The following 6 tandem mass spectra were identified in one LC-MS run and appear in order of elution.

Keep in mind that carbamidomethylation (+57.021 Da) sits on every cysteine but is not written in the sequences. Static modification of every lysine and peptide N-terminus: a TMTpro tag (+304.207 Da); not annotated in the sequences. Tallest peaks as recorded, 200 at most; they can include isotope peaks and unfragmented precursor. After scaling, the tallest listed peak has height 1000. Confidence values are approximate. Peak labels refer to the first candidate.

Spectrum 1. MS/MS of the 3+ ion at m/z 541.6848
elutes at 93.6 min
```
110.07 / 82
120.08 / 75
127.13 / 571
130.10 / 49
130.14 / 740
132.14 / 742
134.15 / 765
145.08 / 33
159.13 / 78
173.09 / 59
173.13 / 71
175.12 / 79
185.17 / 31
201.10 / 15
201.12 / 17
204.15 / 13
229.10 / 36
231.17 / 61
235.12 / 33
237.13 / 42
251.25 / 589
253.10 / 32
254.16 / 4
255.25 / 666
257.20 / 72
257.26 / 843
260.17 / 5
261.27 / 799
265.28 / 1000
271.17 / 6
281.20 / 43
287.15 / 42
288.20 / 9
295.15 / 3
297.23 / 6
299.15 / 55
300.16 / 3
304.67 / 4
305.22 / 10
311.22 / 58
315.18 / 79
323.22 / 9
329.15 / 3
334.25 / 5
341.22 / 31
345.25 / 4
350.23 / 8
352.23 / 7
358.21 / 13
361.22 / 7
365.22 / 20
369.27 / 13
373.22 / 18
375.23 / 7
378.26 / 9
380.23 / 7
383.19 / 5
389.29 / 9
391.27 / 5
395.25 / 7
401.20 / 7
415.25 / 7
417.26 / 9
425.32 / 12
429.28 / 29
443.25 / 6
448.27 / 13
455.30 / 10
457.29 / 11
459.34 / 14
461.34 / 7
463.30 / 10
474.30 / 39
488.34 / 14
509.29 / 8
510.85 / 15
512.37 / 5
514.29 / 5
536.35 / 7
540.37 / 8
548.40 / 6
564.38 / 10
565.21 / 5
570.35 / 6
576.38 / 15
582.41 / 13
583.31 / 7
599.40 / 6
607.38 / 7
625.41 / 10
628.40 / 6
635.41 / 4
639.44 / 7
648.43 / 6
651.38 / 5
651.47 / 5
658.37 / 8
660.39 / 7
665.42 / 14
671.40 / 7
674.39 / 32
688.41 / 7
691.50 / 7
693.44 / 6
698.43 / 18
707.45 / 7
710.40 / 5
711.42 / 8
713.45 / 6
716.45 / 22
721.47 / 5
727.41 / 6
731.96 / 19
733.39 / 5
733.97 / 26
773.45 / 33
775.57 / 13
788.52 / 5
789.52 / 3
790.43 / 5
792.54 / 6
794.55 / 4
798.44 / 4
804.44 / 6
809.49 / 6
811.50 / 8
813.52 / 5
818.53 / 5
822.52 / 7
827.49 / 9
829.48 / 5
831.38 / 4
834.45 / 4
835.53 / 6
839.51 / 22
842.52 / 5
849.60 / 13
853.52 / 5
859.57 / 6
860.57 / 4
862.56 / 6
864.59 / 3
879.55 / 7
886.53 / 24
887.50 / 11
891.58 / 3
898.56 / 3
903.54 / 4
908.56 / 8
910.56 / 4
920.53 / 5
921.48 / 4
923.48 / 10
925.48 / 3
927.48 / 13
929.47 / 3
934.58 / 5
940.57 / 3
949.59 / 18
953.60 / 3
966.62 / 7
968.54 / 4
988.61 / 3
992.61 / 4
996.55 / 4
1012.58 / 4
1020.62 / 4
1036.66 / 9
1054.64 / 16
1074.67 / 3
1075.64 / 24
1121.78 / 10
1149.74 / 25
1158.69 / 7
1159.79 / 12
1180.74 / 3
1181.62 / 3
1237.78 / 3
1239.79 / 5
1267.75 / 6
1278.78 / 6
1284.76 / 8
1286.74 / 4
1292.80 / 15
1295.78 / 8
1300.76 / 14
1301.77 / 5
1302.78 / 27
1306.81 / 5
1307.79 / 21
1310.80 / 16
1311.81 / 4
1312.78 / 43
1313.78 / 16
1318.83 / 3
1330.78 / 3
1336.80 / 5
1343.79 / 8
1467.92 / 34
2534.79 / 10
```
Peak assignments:
m/z 175.12: y1+
m/z 288.20: y2+
m/z 375.23: y3+
m/z 474.30: y4+
m/z 674.39: y6+
m/z 773.45: y7+
m/z 886.53: y8+
m/z 369.27: b1++
m/z 510.85: b4++
m/z 1149.74: b5+
m/z 271.17: y2-NH3+
m/z 358.21: y3-NH3+
m/z 1318.83: b7-NH3+
m/z 716.45: b8-NH3++
m/z 305.22: intact tag
m/z 127.13: tag reporter
m/z 130.14: tag reporter
m/z 132.14: tag reporter
m/z 134.15: tag reporter
Best match: KLVAEVSLR, probability 0.90
Precursor mass error: -3.1 ppm

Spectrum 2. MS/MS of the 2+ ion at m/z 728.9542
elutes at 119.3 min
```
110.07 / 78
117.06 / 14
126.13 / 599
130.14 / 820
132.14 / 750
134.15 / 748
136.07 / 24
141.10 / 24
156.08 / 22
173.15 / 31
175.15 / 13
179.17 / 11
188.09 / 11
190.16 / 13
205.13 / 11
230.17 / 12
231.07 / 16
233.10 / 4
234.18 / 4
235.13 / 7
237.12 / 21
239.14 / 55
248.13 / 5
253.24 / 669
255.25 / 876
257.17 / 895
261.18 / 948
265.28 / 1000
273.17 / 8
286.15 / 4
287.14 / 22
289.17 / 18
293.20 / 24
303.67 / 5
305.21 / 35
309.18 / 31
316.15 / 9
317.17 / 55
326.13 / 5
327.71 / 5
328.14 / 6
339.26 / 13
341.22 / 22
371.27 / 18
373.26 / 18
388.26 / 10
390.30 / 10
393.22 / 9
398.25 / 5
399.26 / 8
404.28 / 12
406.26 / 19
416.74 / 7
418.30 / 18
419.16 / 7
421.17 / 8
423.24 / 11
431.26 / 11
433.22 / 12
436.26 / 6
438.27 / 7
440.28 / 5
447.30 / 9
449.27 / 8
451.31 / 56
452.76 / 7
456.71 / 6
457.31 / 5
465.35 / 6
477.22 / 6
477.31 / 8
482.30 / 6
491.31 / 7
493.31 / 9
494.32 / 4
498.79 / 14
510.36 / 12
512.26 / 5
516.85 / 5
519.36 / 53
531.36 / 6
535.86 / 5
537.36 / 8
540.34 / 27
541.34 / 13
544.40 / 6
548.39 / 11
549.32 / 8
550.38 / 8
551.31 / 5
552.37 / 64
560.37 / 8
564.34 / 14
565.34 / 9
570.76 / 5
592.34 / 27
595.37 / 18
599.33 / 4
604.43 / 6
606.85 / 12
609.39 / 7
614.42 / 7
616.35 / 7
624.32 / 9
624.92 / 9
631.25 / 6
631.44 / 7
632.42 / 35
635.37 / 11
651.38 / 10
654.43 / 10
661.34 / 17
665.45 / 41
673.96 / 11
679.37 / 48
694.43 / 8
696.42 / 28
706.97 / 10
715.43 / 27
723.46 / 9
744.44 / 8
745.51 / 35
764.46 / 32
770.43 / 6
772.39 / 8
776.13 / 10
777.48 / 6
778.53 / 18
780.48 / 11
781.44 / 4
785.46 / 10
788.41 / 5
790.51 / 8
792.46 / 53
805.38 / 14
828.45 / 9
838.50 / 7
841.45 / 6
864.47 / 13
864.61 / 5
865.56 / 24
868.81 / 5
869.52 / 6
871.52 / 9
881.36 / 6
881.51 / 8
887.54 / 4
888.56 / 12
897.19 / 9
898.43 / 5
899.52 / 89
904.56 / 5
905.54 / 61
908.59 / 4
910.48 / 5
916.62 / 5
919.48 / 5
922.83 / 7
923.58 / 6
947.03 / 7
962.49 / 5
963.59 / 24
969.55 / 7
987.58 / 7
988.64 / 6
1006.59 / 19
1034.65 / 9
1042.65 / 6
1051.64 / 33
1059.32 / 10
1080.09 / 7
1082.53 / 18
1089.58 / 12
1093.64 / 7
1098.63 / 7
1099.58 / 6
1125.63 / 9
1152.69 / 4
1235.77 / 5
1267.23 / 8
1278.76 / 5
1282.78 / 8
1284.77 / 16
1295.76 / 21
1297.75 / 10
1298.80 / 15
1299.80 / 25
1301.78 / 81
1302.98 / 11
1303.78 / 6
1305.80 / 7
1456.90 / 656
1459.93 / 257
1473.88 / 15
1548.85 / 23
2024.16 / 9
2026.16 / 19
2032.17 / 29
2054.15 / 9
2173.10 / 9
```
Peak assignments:
m/z 451.31: y1+
m/z 552.37: y2+
m/z 665.45: y3+
m/z 778.53: y4+
m/z 865.56: y5+
m/z 1051.64: y6+
m/z 406.26: b1+
m/z 592.34: b2+
m/z 679.37: b3+
m/z 792.46: b4+
m/z 905.54: b5+
m/z 1006.59: b6+
m/z 887.54: b5-H2O+
m/z 564.34: a2+
m/z 651.38: a3+
m/z 764.46: a4+
m/z 1456.90: p+
m/z 126.13: tag reporter
m/z 130.14: tag reporter
m/z 132.14: tag reporter
m/z 134.15: tag reporter
m/z 565.34: a2+ iso1
Best match: TWSILTK, probability 0.90
Precursor mass error: -0.5 ppm

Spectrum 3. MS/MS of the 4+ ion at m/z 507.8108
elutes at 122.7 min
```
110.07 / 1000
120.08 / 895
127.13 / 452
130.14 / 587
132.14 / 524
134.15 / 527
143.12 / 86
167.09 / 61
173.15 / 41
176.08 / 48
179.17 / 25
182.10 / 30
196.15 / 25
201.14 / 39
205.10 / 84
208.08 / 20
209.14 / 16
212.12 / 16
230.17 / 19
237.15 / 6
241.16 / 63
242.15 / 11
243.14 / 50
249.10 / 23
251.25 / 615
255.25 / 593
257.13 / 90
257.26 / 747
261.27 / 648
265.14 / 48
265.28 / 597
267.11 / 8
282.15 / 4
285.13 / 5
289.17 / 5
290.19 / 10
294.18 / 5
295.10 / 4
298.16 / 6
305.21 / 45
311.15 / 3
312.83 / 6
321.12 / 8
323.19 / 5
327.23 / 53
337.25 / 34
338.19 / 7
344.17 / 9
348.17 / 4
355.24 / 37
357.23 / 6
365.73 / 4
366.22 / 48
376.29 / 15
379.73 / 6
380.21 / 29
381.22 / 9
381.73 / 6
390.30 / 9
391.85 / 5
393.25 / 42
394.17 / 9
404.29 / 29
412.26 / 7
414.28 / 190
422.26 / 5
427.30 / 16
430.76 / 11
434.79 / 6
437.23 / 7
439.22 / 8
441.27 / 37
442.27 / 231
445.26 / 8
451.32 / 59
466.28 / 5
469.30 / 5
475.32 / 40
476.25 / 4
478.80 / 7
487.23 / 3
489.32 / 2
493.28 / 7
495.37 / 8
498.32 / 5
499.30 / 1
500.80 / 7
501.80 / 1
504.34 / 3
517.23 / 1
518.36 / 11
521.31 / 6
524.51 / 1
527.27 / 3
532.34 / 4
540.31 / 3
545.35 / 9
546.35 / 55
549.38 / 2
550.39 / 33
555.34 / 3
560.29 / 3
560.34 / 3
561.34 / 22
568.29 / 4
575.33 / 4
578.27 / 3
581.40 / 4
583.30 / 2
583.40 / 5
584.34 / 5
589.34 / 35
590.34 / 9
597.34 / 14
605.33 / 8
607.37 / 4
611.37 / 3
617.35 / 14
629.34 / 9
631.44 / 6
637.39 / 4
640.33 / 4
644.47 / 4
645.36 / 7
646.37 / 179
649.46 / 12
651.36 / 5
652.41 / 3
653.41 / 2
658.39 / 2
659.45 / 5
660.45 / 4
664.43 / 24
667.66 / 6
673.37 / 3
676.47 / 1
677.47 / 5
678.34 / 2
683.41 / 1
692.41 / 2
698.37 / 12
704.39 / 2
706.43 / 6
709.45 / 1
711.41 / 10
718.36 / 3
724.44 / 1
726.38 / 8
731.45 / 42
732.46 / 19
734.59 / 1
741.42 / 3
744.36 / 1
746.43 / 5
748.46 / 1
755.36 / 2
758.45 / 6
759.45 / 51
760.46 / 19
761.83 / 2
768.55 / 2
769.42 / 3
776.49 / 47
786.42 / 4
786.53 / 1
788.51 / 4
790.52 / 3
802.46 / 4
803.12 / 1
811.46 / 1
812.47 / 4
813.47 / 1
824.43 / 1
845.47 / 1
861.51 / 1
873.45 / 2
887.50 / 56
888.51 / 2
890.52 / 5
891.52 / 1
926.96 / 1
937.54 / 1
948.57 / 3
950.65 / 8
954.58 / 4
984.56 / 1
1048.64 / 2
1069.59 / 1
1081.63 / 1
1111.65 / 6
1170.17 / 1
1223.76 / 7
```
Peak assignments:
m/z 451.32: y1+
m/z 550.39: y2+
m/z 649.46: y3+
m/z 442.27: b1+
m/z 589.34: b2+
m/z 646.37: b3+
m/z 759.45: b4+
m/z 887.50: b5+
m/z 500.80: b6++
m/z 414.28: a1+
m/z 561.34: a2+
m/z 731.45: a4+
m/z 412.26: int(GLQI)
m/z 493.28: int(ILEH)
m/z 110.07: imm(H)
m/z 120.08: imm(F)
m/z 305.21: intact tag
m/z 127.13: tag reporter
m/z 130.14: tag reporter
m/z 132.14: tag reporter
m/z 134.15: tag reporter
m/z 590.34: b2+ iso1
m/z 732.46: a4+ iso1
m/z 760.46: b4+ iso1
Best match: HFGLQILEHVVK, probability 0.99
Precursor mass error: -1.8 ppm

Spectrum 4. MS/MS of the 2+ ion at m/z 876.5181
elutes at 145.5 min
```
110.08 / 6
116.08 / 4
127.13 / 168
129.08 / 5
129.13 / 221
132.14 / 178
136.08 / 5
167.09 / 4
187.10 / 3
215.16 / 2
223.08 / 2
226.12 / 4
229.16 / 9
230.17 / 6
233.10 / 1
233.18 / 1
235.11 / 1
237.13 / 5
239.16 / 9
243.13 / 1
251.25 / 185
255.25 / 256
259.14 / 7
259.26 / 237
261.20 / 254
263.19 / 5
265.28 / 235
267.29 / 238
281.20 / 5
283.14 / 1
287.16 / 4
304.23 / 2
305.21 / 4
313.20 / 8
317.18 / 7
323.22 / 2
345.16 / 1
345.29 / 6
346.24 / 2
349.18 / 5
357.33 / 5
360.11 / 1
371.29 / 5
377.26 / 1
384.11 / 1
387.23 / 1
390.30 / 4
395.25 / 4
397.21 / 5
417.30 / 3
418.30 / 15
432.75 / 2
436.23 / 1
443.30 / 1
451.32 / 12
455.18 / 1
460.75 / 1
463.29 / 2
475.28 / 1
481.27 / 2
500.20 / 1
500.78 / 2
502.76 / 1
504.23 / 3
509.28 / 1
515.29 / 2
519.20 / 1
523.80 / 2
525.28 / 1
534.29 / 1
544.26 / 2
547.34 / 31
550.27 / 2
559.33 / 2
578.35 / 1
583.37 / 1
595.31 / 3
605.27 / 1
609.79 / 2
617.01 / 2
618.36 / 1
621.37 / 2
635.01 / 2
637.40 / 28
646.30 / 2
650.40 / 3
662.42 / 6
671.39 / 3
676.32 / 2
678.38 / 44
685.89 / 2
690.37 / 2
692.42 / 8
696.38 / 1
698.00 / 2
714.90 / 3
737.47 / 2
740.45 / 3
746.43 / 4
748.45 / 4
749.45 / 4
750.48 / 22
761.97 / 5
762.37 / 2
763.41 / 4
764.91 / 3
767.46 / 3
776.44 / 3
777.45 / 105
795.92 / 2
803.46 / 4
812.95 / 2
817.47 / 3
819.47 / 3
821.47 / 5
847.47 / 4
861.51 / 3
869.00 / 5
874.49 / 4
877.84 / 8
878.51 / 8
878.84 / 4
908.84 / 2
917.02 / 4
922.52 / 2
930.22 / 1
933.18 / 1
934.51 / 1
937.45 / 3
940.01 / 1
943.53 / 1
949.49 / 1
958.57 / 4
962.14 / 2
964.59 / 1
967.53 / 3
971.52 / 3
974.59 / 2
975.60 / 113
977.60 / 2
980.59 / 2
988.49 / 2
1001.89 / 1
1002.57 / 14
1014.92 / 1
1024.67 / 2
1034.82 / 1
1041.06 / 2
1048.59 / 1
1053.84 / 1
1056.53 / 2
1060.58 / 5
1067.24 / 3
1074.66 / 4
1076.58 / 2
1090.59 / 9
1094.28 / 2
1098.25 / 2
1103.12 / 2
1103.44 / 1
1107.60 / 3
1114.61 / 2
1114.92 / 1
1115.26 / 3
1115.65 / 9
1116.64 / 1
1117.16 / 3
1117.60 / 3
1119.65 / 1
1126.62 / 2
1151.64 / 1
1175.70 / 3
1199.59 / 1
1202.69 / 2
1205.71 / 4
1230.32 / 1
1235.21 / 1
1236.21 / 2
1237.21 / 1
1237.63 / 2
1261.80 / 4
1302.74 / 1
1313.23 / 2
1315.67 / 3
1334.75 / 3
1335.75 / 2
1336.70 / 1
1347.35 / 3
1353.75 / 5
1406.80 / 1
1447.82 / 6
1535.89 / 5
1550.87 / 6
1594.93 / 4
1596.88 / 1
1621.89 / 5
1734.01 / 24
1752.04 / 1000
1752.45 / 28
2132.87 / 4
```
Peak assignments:
m/z 451.32: y1+
m/z 637.40: y2+
m/z 750.48: y3+
m/z 975.60: y5+
m/z 1074.66: y6+
m/z 1205.71: y7+
m/z 1334.75: y8+
m/z 418.30: b1+
m/z 547.34: b2+
m/z 678.38: b3+
m/z 777.45: b4+
m/z 1002.57: b6+
m/z 1115.65: b7+
m/z 861.51: y4-NH3+
m/z 958.57: y5-NH3+
m/z 390.30: a1+
m/z 749.45: a4+
m/z 1752.04: p+
m/z 305.21: intact tag
m/z 127.13: tag reporter
m/z 129.13: tag reporter
m/z 132.14: tag reporter
m/z 1116.64: b7+ iso1
m/z 1335.75: y8+ iso1
Best match: LEMVPQIWK, probability 0.90
Precursor mass error: -4.8 ppm

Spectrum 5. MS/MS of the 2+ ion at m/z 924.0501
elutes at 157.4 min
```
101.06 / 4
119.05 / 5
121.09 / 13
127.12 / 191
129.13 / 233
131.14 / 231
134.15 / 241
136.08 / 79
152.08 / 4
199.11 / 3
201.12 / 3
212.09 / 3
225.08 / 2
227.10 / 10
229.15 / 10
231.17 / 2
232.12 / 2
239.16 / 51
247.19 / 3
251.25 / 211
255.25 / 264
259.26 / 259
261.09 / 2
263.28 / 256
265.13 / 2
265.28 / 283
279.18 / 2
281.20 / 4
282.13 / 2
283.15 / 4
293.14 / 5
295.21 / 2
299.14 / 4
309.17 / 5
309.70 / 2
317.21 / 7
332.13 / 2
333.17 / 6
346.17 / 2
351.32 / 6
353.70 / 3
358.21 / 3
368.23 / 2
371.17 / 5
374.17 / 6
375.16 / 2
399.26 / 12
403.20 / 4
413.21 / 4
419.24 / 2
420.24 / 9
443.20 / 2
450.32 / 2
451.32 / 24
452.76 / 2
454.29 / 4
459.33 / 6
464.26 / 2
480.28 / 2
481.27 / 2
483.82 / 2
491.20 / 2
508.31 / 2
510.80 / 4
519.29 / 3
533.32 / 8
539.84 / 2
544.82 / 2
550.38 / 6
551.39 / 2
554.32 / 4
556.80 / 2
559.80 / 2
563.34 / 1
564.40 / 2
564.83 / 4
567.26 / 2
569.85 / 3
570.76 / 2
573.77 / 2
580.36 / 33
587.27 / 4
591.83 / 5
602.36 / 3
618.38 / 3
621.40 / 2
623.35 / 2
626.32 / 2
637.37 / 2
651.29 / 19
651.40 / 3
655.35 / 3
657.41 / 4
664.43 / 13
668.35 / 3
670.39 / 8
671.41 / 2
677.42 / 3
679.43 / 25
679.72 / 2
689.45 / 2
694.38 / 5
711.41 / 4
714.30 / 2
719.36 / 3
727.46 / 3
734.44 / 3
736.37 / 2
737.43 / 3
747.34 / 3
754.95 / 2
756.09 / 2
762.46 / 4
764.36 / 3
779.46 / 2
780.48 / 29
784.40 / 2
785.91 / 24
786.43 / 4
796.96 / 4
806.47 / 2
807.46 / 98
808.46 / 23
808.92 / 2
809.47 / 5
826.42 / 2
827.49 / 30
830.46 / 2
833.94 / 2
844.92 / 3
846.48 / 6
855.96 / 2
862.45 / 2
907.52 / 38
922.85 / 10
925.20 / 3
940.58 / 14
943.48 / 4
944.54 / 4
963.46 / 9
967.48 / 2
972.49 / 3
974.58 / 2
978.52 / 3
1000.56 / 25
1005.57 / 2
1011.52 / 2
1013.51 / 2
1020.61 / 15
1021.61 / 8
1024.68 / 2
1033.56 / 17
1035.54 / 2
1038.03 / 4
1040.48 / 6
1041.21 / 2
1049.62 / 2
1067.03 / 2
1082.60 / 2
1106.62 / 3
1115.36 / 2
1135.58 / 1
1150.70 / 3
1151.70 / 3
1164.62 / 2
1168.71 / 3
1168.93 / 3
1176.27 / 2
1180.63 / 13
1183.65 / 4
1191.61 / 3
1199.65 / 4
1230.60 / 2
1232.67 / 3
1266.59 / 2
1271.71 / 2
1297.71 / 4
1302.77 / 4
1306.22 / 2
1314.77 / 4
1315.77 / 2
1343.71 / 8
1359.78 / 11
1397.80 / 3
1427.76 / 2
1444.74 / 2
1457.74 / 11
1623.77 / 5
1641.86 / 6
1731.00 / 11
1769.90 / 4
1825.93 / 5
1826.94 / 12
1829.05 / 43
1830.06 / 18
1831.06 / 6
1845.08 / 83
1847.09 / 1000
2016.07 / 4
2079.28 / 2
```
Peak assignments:
m/z 451.32: y1+
m/z 550.38: y2+
m/z 664.43: y3+
m/z 827.49: y4+
m/z 940.58: y5+
m/z 1314.77: y8+
m/z 420.24: b1+
m/z 533.32: b2+
m/z 808.46: b4+
m/z 907.52: b5+
m/z 1020.61: b6+
m/z 1183.65: b7+
m/z 1297.71: b8+
m/z 1150.70: y7-NH3+
m/z 1847.09: p+
m/z 136.08: imm(Y)
m/z 127.12: tag reporter
m/z 129.13: tag reporter
m/z 131.14: tag reporter
m/z 134.15: tag reporter
m/z 551.39: y2+ iso1
m/z 1021.61: b6+ iso1
m/z 1151.70: y7-NH3+ iso1
m/z 1315.77: y8+ iso1
Best match: DLFQVIYNVK, probability 0.90
Precursor mass error: +0.4 ppm

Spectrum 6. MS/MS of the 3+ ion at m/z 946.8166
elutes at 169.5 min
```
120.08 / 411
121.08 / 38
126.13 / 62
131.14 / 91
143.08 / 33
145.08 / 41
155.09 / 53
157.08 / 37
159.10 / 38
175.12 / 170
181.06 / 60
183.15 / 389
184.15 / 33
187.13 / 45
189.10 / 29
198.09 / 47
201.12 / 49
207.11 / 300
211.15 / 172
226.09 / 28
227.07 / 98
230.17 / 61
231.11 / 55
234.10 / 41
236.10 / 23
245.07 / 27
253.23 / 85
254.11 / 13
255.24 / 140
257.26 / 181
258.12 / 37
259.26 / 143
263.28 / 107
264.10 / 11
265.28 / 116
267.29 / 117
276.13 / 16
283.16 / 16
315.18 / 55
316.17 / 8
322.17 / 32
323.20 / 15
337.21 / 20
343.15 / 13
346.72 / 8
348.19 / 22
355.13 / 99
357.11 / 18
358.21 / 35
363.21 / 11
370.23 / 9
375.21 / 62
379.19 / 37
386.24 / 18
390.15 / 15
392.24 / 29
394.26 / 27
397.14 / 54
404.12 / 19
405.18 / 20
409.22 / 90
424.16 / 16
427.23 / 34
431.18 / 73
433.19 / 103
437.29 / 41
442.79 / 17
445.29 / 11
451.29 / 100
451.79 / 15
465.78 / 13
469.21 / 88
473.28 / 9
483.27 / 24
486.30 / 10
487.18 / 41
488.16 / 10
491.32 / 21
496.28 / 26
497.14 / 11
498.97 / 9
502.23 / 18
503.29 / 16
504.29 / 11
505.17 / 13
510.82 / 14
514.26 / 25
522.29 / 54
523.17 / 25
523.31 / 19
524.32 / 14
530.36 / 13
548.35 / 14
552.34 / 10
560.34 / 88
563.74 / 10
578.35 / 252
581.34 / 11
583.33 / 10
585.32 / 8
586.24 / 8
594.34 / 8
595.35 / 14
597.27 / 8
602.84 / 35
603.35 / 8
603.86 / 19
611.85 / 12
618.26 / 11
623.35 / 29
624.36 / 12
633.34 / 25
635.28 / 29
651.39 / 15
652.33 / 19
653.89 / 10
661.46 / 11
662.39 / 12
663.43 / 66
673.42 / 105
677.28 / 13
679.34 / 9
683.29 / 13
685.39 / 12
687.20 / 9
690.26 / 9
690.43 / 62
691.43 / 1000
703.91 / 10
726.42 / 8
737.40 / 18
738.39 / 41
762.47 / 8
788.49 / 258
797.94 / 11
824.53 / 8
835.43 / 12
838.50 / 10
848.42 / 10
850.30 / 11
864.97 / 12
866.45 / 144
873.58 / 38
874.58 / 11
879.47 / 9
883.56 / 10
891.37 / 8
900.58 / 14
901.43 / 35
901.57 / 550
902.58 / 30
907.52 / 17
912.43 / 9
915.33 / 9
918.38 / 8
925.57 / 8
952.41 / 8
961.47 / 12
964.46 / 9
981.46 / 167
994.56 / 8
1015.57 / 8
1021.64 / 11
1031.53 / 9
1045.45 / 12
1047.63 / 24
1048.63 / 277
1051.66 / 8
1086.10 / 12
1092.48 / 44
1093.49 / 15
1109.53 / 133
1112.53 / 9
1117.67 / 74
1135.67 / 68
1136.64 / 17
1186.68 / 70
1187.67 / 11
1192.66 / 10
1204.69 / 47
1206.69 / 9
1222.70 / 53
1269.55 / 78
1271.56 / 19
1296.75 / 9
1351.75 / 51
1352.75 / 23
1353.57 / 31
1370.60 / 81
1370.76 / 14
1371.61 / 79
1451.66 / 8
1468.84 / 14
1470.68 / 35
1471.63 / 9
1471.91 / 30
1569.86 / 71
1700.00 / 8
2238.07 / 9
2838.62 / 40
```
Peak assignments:
m/z 175.12: y1+
m/z 409.22: y3+
m/z 623.35: y5+
m/z 737.40: y6+
m/z 866.45: y7+
m/z 981.46: y8+
m/z 1109.53: y9+
m/z 1269.55: y10+
m/z 635.28: y10++
m/z 1370.60: y11+
m/z 392.24: b1+
m/z 491.32: b2+
m/z 578.35: b3+
m/z 691.43: b4+
m/z 788.49: b5+
m/z 901.57: b6+
m/z 1048.63: b7+
m/z 1135.67: b8+
m/z 1222.70: b9+
m/z 1468.84: b11+
m/z 1569.86: b12+
m/z 504.29: y4-H2O+
m/z 848.42: y7-H2O+
m/z 964.46: y8-NH3+
m/z 1092.48: y9-NH3+
m/z 1353.57: y11-NH3+
m/z 677.28: y11-NH3++
m/z 1451.66: y12-H2O+
m/z 560.34: b3-H2O+
m/z 673.42: b4-H2O+
m/z 883.56: b6-H2O+
m/z 1117.67: b8-H2O+
m/z 1204.69: b9-H2O+
m/z 1351.75: b10-H2O+
m/z 663.43: a4+
m/z 873.58: a6+
m/z 183.15: int(LP-CO)
m/z 201.12: int(SL)
m/z 211.15: int(LP)
m/z 348.19: int(IFS)
m/z 358.21: int(PIF)
m/z 404.12: int(CQD)
m/z 469.21: int(FSSF)
m/z 487.18: int(QDEN)
m/z 505.17: int(TCQD)
m/z 120.08: imm(F)
m/z 126.13: tag reporter
m/z 131.14: tag reporter
m/z 121.08: imm(F) iso1
m/z 624.36: y5+ iso1
m/z 874.58: a6+ iso1
m/z 902.58: b6+ iso1
m/z 1093.49: y9-NH3+ iso1
m/z 1352.75: b10-H2O+ iso1
m/z 1371.61: y11+ iso1
Best match: SVSLPIFSSFVTCQDENTLSFR, probability 0.99
Precursor mass error: +1.7 ppm

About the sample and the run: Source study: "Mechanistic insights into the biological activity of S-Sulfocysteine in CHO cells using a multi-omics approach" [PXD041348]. Sample origin: Cricetulus griseus. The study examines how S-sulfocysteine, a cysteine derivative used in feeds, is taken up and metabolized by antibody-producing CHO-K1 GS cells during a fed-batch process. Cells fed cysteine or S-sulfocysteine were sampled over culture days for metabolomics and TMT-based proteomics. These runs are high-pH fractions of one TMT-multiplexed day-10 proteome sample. Conditions of this sample: run type: fraction series; strain: CHO-K1 GS; material: cells; extract: tryptic peptides, high pH reversed-phase fraction; fraction: fraction 4. Proteins were proteolysed with trypsin. Acquisition was done on timsTOF Pro.